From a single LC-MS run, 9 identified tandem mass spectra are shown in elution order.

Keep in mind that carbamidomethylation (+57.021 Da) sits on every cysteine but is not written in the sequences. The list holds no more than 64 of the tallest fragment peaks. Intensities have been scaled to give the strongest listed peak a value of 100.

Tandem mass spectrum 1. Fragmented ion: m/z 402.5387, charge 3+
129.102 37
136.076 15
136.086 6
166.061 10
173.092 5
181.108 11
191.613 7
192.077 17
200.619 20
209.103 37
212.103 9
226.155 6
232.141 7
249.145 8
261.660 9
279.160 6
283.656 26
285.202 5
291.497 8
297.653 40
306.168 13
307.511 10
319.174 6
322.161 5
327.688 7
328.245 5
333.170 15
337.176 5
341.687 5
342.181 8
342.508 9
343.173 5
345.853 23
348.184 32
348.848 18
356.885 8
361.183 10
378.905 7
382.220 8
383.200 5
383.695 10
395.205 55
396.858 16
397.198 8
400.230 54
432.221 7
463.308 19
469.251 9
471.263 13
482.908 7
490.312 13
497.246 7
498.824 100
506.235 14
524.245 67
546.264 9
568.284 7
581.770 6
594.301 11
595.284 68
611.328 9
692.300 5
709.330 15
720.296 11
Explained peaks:
  395.205 y3 +GRY
  524.245 y4 +E
  595.284 y5 +A
  709.330 y6 +N
  285.202 b2 +RK
  400.230 b3 +D
  200.619 b3++
  249.145 b4++ +P
  611.328 b5 +N
  306.168 b5++
  341.687 b6++ +A
  506.235 y4-H2O
  692.300 y6-NH3
  382.220 b3-H2O
  383.200 b3-NH3
  191.613 b3-H2O++
  594.301 b5-NH3
  297.653 b5-NH3++
  333.170 b6-NH3++
  397.198 b7-H2O++
  396.858 precursor-NH3+++
  212.103 PN internal
  343.173 EGR internal
  136.076 imm Y
Proposed peptide: RKDPNAEGRY (99%)
Chemical formula: C50H80N18O17; Calculated monoisotopic mass: 1204.5949 Da; Matched intensity: 47%; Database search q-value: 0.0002; From protein: Activating signal cointegrator 1 complex subunit 1 (ASCC1, Q8N9N2)

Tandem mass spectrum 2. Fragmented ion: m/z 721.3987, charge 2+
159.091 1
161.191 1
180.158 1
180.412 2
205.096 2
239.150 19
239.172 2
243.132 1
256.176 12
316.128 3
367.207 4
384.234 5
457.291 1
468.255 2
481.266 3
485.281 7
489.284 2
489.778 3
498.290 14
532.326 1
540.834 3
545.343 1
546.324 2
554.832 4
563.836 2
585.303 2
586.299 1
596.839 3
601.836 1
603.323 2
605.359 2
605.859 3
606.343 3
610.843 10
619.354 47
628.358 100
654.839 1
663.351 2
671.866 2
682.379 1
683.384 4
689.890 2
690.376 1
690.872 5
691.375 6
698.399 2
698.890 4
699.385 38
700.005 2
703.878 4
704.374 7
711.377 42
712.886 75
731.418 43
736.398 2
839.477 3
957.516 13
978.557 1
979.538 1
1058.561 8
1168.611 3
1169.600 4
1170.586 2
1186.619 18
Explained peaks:
  205.096 y1 +W
  603.323 y4 +RLE
  731.418 y5 +K
  957.516 y7 +PE
  1058.561 y8 +T
  1186.619 y9 +Q
  671.866 y10++ +R
  256.176 b2 +VR
  384.234 b3 +Q
  485.281 b4 +T
  711.377 b6 +PE
  839.477 b7 +K
  498.290 b8++ +R
  554.832 b9++ +L
  619.354 b10++ +E
  316.128 y2-H2O
  586.299 y4-NH3
  1168.611 y9-H2O
  1169.600 y9-NH3
  663.351 y10-NH3++
  239.150 b2-NH3
  367.207 b3-NH3
  468.255 b4-NH3
  489.284 b8-H2O++
  489.778 b8-NH3++
  546.324 b9-NH3++
  610.843 b10-NH3++
  683.384 a6
  712.886 precursor-NH3++
  243.132 LE internal
  159.091 imm W
Proposed peptide: VRQTPEKRLEW (99%)
Chemical formula: C64H104N20O18; Calculated monoisotopic mass: 1440.7837 Da; Matched intensity: 63%; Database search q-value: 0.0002

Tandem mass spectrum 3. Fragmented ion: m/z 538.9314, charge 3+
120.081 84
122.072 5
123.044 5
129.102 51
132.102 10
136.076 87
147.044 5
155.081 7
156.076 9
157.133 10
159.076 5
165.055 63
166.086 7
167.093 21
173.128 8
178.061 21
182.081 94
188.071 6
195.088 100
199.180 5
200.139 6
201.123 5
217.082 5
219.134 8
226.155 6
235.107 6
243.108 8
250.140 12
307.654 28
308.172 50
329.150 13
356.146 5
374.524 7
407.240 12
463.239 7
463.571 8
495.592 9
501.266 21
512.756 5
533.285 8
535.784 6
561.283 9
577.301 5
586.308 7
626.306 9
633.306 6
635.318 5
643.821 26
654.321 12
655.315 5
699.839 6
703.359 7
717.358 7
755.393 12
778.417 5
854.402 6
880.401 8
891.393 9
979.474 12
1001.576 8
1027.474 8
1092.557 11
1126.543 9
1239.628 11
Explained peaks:
  182.081 y1 +Y
  329.150 y2 +F
  195.088 b2 +GH
  308.172 b3 +L
  407.240 b4 +V
  535.784 b9++
  586.308 b10++ +T
  643.821 b11++ +D
  717.358 b12++ +F
  577.301 b10-H2O++
  167.093 a2
  217.082 DT internal
  120.081 imm F
  136.076 imm Y
Proposed peptide: GHLVKEKYDTDFY (99%)
Chemical formula: C75H107N17O23; Calculated monoisotopic mass: 1613.7726 Da; Matched intensity: 50%; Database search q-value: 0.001; From protein: Aspartate--tRNA ligase, cytoplasmic (DARS1, P14868)

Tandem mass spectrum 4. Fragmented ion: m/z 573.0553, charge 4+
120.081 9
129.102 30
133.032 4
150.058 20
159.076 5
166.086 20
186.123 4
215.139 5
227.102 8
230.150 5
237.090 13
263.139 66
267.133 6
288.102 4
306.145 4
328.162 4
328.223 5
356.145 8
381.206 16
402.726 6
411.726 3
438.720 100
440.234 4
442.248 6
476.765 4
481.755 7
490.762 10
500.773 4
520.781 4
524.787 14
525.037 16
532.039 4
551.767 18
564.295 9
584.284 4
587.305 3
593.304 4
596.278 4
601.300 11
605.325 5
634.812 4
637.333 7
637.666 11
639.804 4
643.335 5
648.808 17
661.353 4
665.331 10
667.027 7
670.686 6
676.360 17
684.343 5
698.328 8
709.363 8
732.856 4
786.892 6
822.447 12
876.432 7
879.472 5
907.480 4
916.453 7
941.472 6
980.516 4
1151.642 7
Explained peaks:
  166.086 y1 +F
  263.139 y2 +P
  381.206 b6++
  876.432 b7 +D
  438.720 b7++
  551.767 b9++ +PE
  601.300 b10++ +V
  665.331 b11++ +Q
  786.892 b13++ +KD
  907.480 b15++ +IK
  605.325 b15+++
  643.335 b16+++ +N
  676.360 b17+++ +V
  227.102 PE internal
  120.081 imm F
Proposed peptide: IGRRYDDPEVQKDIKNVPF (99%)
Chemical formula: C102H161N29O31; Calculated monoisotopic mass: 2288.1913 Da; Matched intensity: 46%; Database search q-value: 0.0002; From protein: Stress-70 protein, mitochondrial (HSPA9, P38646)

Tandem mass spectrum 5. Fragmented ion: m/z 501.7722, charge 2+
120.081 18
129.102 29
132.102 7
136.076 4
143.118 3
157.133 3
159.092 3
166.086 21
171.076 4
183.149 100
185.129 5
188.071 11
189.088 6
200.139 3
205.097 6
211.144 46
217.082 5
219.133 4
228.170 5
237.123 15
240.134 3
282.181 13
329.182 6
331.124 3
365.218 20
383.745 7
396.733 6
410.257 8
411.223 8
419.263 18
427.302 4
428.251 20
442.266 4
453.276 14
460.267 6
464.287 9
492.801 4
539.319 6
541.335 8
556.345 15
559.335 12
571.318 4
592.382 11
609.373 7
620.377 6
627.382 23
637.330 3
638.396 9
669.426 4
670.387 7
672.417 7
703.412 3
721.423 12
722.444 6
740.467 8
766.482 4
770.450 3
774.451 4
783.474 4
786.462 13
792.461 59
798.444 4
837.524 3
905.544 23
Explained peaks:
  205.097 y1 +W
  460.267 y3 +RV
  559.335 y4 +V
  672.417 y5 +L
  786.462 y6 +N
  217.082 b2 +TD
  331.124 b3 +N
  798.444 b7
  189.088 a2
  770.450 a7
  159.092 imm W
Proposed peptide: TDNLVRVW (90%)
Chemical formula: C45H71N13O13; Calculated monoisotopic mass: 1001.5294 Da; Matched intensity: 9%; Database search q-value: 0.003; From protein: Small ribosomal subunit protein RACK1 (RACK1, P63244)

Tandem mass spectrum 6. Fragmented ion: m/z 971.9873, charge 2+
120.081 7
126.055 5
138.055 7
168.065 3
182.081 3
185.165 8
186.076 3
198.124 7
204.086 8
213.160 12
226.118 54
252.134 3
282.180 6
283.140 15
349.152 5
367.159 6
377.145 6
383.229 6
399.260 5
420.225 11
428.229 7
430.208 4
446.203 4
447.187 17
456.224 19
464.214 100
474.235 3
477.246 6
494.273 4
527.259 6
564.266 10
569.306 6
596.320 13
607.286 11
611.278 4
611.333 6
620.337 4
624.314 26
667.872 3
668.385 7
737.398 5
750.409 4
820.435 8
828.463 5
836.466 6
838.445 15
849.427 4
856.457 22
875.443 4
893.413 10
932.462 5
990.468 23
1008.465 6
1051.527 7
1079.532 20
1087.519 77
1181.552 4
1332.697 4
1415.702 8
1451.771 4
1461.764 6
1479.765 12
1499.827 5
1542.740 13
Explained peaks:
  182.081 y1 +Y
  367.159 y3 +QG
  464.214 y4 +P
  611.278 y5 +F
  893.413 y8 +PQG
  990.468 y9 +P
  1087.519 y10 +P
  1542.740 y15
  213.160 b2 +IV
  856.457 b9
  1332.697 b14
  1479.765 b15 +F
  349.152 y3-H2O
  446.203 y4-H2O
  447.187 y4-NH3
  282.180 b3-H2O
  383.229 b4-H2O
  838.445 b9-H2O
  1461.764 b15-H2O
  185.165 a2
  828.463 a9
  1451.771 a15
  198.124 PQ-CO internal
  226.118 PQ internal
  252.134 PPG internal
  283.140 PQG internal
  420.225 PPPQ internal
  430.208 PQGF internal
  456.224 PPGGF internal
  477.246 PPPQG internal
  527.259 PPQGF internal
  624.314 PPPQGF internal
  120.081 imm F
Proposed peptide: IVSTPPGGFPPPQGFPQGY (99%)
Chemical formula: C93H131N21O25; Calculated monoisotopic mass: 1941.9625 Da; Matched intensity: 72%; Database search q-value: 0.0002; From protein: DAZ-associated protein 1 (DAZAP1, Q96EP5)

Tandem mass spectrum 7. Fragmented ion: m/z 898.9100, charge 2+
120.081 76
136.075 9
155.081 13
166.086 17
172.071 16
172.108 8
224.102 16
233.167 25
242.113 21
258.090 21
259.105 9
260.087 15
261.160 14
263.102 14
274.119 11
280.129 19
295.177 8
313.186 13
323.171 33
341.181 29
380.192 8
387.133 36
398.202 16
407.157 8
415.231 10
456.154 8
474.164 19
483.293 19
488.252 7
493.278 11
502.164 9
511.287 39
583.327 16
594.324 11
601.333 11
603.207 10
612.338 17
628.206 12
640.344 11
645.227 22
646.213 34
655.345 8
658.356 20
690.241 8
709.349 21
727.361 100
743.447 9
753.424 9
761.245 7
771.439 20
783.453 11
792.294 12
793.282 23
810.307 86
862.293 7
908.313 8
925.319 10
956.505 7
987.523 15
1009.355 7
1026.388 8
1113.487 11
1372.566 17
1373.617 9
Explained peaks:
  166.086 y1 +F
  280.129 y2 +N
  810.307 y7
  1026.388 y9 +TD
  261.160 b2 +FL
  415.231 b4 +PG
  601.333 b6 +SV
  658.356 b7 +G
  771.439 b8 +I
  987.523 b10 +TD
  263.102 y2-NH3
  407.157 y4-NH3
  792.294 y7-H2O
  793.282 y7-NH3
  908.313 y8-NH3
  1009.355 y9-NH3
  583.327 b6-H2O
  640.344 b7-H2O
  753.424 b8-H2O
  233.167 a2
  743.447 a8
  224.102 PGS-H2O internal
  242.113 PGS internal
  259.105 SGN internal
  341.181 PGSV internal
  387.133 PCE internal
  398.202 PGSVG internal
  474.164 TDPC internal
  511.287 PGSVGI internal
  645.227 PCESGN internal
  120.081 imm F
Proposed peptide: FLPGSVGITDPCESGNF (99%)
Chemical formula: C79H117N19O27S; Calculated monoisotopic mass: 1795.8087 Da; Matched intensity: 56%; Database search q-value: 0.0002; From protein: Interleukin enhancer-binding factor 2 (ILF2, Q12905)

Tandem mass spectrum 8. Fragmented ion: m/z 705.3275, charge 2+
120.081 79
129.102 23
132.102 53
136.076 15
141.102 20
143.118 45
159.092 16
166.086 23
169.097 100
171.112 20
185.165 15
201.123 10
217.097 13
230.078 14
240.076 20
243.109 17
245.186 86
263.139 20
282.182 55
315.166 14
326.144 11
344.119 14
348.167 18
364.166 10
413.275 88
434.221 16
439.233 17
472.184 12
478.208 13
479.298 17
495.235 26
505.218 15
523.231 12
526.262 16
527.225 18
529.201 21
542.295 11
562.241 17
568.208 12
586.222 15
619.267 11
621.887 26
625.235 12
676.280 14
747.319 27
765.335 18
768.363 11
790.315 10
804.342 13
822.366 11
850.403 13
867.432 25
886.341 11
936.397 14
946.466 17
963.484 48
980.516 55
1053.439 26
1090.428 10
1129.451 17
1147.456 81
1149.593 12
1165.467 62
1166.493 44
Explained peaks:
  132.102 y1 +L
  245.186 y2 +I
  523.231 b6
  765.335 b10
  936.397 b13 +GGG
  1165.467 b16 +DGG
  505.218 b6-H2O
  562.241 b7-H2O
  619.267 b8-H2O
  676.280 b9-H2O
  747.319 b10-H2O
  804.342 b11-H2O
  1090.428 b15-H2O
  1147.456 b16-H2O
  495.235 a6
  230.078 GGD internal
  243.109 GGGA internal
  120.081 imm F
Proposed peptide: GGFGGFGGGAGGGDGGIL (90%)
Chemical formula: C61H88N18O21; Calculated monoisotopic mass: 1408.6371 Da; Matched intensity: 35%; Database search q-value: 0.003; From protein: Keratin, type I cytoskeletal 9 (KRT9, P35527)

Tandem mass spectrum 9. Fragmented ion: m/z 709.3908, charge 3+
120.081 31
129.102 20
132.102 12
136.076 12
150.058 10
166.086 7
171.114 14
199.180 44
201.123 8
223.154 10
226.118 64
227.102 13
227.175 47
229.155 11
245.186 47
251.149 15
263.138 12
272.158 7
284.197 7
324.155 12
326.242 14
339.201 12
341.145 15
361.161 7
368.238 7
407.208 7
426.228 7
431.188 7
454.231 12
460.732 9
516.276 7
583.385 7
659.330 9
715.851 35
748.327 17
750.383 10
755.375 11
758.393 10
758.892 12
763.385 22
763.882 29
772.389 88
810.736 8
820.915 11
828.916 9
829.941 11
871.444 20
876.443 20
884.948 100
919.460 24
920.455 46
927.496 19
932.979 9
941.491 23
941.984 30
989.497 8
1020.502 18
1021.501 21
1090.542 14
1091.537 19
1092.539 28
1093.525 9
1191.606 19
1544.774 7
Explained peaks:
  132.102 y1 +L
  245.186 y2 +L
  583.385 y5 +PQI
  407.208 b3 +SRY
  748.327 b6 +PED
  989.497 b8 +KI
  1090.542 b9 +T
  715.851 b12++ +PEN
  772.389 b13++ +L
  820.915 b14++ +P
  884.948 b15++ +Q
  941.491 b16++ +I
  227.175 y2-H2O
  763.385 b13-H2O++
  763.882 b13-NH3++
  876.443 b15-NH3++
  932.979 b16-NH3++
  339.201 LPQ internal
  341.145 PEN internal
  454.231 PENL internal
  136.076 imm Y
  1091.537 b9 isotope
Proposed peptide: SRYPEDKITPENLPQILL (99%)
Chemical formula: C96H156N24O30; Calculated monoisotopic mass: 2125.1419 Da; Matched intensity: 46%; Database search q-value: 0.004; From protein: Matrin-3 (MATR3, P43243)

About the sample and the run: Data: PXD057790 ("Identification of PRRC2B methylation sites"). Material from Homo sapiens was analysed. The proteins had been digested by chymotrypsin. Measured on Q Exactive (HCD).